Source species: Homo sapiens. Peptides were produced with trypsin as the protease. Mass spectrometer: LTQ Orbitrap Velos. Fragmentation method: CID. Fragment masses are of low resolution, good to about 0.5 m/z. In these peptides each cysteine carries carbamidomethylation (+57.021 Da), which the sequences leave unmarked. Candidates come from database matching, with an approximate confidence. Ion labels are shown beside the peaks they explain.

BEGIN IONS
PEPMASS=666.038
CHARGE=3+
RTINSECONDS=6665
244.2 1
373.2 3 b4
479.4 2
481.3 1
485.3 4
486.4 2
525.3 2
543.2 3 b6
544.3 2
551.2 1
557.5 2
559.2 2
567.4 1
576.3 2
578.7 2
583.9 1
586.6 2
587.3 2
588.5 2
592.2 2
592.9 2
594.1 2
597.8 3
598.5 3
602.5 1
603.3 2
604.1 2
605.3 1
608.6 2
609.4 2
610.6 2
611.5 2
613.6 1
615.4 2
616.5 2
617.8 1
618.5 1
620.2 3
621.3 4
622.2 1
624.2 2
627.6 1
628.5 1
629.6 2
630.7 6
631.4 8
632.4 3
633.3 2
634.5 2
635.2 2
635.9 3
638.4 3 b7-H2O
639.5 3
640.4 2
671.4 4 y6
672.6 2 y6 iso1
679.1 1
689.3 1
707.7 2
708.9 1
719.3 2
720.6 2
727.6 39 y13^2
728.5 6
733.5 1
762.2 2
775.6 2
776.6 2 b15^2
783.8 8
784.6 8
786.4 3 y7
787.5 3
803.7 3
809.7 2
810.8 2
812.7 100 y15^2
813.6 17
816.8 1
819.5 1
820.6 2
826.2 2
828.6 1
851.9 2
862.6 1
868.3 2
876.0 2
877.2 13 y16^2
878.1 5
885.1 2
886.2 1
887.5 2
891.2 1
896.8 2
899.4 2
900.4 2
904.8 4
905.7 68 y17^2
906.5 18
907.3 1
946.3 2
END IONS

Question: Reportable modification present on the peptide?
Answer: Yes. On the peptide: a heavy SILAC label on K17 and a heavy SILAC label on K19.

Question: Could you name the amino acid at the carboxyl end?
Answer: Lysine, i.e. K.

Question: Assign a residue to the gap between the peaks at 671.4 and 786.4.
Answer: Subtraction gives 115.0, which matches the residue mass of aspartate (D) (115.0).

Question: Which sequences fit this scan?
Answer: DAGEGLLTVQILDPEGK[Label:13C(6)15N(2)]PK[Label:13C(6)15N(2)]
Reliability: 99%

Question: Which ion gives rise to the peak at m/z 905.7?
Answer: The peak at m/z 905.7 is the ion y17^2, which here means the last 17 residues (GEGLLTVQILDPEGKPK), charge 2+.

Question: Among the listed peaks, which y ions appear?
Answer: y6, y7, y13, y15, y16 and y17.

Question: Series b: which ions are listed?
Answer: b4, b6 and b15.

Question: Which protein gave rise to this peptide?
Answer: Filamin-C (FLNC, Q14315), residues 1568 to 1586.